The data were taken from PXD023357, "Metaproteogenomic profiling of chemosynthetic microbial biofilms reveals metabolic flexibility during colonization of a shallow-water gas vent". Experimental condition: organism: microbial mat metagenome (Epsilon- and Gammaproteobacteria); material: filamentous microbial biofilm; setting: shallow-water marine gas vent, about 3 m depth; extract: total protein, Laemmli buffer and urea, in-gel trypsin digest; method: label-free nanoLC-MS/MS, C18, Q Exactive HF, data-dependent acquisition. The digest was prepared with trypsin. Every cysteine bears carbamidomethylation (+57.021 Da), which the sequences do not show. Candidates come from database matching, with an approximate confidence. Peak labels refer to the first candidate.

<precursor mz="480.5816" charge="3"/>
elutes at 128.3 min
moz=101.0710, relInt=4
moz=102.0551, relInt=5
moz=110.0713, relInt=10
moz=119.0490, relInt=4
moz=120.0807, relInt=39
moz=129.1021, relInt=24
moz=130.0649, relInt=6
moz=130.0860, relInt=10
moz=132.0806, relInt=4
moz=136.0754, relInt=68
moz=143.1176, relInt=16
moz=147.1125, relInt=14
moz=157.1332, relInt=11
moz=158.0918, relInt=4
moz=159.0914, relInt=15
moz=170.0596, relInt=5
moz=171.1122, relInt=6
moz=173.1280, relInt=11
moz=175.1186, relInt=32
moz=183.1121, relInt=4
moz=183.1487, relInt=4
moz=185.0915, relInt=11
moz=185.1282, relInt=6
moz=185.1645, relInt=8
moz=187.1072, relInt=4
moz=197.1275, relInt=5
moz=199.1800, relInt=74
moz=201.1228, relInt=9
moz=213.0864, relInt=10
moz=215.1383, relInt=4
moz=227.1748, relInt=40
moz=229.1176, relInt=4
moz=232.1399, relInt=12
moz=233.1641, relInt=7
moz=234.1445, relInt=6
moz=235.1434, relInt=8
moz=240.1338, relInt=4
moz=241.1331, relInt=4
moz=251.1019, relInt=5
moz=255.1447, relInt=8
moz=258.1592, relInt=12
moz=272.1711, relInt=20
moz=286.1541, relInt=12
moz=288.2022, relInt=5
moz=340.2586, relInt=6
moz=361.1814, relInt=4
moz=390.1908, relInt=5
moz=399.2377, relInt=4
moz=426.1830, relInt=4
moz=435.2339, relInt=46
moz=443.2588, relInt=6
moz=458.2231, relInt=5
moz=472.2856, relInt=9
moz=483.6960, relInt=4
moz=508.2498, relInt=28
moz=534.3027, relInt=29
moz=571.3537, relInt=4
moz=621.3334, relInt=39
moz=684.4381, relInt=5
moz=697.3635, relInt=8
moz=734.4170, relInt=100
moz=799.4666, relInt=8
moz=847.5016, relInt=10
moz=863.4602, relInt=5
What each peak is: 175.1186: y1 +R; 272.1711: y2 +P; 435.2339: y3 +Y; 534.3027: y4 +V; 697.3635: y5 +Y; 286.1541: b2 +WV; 399.2377: b3 +L; 158.0918: y1-NH3; 255.1447: y2-NH3; 258.1592: a2; 136.0754: Y immonium; 159.0914: W immonium
Match: WVLAGTDYVYPR (firm, 99%)
PTMs: none
Mass error: -1.1 ppm
Intensity explained: 29%
Cleavages seen: 7 of 11
Neutral mass: 1438.723 Da
Order not fixed by the main ion series: W1-V2, A4-D7